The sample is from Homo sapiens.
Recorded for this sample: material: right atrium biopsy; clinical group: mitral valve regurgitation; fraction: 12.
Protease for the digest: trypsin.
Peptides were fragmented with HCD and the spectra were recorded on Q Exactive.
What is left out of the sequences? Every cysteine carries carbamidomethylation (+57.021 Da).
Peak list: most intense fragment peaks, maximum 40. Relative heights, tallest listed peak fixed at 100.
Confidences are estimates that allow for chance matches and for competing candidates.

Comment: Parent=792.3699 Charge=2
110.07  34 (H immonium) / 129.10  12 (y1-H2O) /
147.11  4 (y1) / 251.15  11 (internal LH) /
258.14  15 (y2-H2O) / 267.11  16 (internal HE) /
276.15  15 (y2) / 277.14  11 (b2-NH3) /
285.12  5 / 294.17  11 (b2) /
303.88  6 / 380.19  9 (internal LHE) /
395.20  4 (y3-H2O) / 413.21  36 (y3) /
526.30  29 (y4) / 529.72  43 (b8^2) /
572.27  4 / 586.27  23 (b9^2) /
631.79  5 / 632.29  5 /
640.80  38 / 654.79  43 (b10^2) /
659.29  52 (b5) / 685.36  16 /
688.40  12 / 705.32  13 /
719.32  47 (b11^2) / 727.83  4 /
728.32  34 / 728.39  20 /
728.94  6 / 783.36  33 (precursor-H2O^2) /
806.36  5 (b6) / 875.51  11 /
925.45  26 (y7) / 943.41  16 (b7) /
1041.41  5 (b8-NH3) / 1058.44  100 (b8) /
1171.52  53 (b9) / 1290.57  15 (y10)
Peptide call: HRYSDFHDLHEK [99%]
Mods: none
Calculated mass: 1582.7277 Da
Error: -1.5 ppm
Share of listed intensity explained: 79%
Protein match: Nischarin (NISCH, Q9Y2I1)
Organism: Homo sapiens
Stretches of unproven order: H1-R2, Y3-D5